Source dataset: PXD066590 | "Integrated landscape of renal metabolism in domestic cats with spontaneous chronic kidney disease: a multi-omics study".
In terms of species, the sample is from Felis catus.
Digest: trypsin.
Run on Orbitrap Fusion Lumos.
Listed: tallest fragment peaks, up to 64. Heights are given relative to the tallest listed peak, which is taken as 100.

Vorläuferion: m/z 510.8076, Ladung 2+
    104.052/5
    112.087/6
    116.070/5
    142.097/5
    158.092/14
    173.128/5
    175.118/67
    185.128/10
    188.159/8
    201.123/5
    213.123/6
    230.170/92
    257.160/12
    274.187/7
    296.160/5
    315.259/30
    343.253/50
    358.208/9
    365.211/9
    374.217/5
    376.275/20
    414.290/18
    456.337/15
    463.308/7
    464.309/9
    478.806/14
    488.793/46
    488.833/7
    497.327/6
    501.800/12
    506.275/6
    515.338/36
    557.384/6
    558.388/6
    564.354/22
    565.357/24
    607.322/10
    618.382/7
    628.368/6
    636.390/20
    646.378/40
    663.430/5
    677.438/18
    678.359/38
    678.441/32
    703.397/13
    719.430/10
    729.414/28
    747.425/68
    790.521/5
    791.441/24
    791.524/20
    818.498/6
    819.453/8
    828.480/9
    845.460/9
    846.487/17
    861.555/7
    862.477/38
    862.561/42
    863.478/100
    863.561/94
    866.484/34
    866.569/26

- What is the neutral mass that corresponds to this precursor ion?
  Using (m/z − 1.00728) × 2, the mass is 1019.601 Da.

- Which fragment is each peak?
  [(175.118, "y1 +R"), (274.187, "y2 +V"), (506.275, "y4 +MT"), (607.322, "y5 +T"), (678.359, "y6 +A"), (343.253, "b1 +[TMT6plex]-L"), (414.290, "b2 +A"), (515.338, "b3 +T"), (646.378, "b4 +M"), (747.425, "b5 +T"), (846.487, "b6 +V"), (158.092, "y1-NH3"), (257.160, "y2-NH3"), (358.208, "y3-NH3"), (497.327, "b3-H2O"), (628.368, "b4-H2O"), (729.414, "b5-H2O"), (828.480, "b6-H2O"), (315.259, "a1"), (618.382, "a4"), (719.430, "a5"), (818.498, "a6"), (501.800, "parent-H2O 2+"), (104.052, "M immonium"), (112.087, "R-NH3 immonium"), (230.170, "cleaved tag")]

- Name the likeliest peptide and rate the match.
  [TMT6plex]-LATMTVR
Reliability: very high